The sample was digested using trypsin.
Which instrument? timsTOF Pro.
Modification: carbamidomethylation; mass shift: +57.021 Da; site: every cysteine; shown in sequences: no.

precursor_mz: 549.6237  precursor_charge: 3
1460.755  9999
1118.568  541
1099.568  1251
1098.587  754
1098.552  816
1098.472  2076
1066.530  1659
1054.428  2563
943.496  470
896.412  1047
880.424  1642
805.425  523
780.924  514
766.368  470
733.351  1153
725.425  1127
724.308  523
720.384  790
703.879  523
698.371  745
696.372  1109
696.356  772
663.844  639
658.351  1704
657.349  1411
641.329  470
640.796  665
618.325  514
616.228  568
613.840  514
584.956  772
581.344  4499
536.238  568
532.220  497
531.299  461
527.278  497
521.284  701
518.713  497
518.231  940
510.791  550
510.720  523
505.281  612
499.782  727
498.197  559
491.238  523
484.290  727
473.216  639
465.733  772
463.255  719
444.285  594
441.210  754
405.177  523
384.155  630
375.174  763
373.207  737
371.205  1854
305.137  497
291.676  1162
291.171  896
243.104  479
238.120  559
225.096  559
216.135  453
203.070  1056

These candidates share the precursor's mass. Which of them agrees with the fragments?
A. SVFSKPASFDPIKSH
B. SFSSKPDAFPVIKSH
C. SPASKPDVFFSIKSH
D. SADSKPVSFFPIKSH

A, namely SVFSKPASFDPIKSH.

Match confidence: 99%
Peak labels: 225.096 (y(2)-H2O), 243.104 (y(2)), 291.171 (y(5)^2+), 371.205 (y(3)), 465.733 (y(8)^2+), 484.290 (y(4)), 531.299 (b(5)-H2O), 581.344 (y(5)), 613.840 (y(11)^2+), 657.349 (y(12)^2+), 696.372 (y(6)), 1066.530 (b(10)), 1098.552 (y(10)), 1460.755 (y(13))